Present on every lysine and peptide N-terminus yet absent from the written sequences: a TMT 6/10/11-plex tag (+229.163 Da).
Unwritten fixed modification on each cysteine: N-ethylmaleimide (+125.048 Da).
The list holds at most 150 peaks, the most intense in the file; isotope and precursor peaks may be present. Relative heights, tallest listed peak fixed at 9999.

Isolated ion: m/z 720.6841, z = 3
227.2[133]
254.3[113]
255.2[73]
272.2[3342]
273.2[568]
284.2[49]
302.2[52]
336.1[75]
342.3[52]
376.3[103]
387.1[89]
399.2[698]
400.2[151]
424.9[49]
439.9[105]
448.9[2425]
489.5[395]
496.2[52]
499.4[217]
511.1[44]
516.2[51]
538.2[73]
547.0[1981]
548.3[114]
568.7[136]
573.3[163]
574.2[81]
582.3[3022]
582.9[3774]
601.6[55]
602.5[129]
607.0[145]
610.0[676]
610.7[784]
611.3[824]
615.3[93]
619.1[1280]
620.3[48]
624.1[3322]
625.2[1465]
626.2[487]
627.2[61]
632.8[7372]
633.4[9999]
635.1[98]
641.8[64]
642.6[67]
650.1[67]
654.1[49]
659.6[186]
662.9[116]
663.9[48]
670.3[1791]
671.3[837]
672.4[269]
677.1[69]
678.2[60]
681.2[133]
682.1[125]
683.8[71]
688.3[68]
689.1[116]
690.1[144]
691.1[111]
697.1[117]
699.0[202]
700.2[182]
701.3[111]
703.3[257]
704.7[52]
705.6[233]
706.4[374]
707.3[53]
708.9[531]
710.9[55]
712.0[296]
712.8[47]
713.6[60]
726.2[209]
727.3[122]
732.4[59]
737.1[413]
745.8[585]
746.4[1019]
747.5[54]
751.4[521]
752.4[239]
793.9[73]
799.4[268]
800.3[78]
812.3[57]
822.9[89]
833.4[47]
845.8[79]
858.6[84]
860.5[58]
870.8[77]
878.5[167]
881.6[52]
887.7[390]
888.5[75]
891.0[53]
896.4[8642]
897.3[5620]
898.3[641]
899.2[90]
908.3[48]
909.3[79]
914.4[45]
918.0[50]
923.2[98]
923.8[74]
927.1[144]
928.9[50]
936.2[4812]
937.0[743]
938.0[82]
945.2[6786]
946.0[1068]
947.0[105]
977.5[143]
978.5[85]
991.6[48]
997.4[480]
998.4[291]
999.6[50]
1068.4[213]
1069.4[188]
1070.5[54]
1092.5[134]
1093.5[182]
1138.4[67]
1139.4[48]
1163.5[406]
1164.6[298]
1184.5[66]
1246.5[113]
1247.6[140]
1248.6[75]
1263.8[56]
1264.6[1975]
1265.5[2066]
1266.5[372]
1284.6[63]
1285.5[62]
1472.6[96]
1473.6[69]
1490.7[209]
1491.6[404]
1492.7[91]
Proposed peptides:
  RYTTPEDATPEPGEDPR	highly likely
Calculated mass: 2159.0334 Da; Matched intensity: 54%; Bond coverage: 8 of 16; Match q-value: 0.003; Taxon: Mus musculus; Residues the ladder does not order: R1-T4, P5-E6, P12-D15, P16-R17
What each peak is:
y2+ 272.2
y8++ 448.9
b6++ 489.5
b7++ 547.0
b8++ 582.3
b9-H2O++ 624.1
b9++ 632.8
y6+ 670.3
y6+ isotope 671.3
y13++ 705.6
b11++ 745.8
b4+ 751.4
b4+ isotope 752.4
y7+ 799.4
y7+ isotope 800.3
y8+ 896.4
y8+ isotope 897.3
b15++ 945.2
y9+ 997.4
y9+ isotope 998.4
y10+ 1068.4
b8+ 1163.5
b8+ isotope 1164.6
b9+ 1264.6
b11+ 1490.7

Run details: The sample was taken from Mus musculus. The proteins were cleaved with trypsin. Setup: LTQ Orbitrap Velos, CID. Low-resolution MS/MS; allow 0.5 m/z on fragment masses.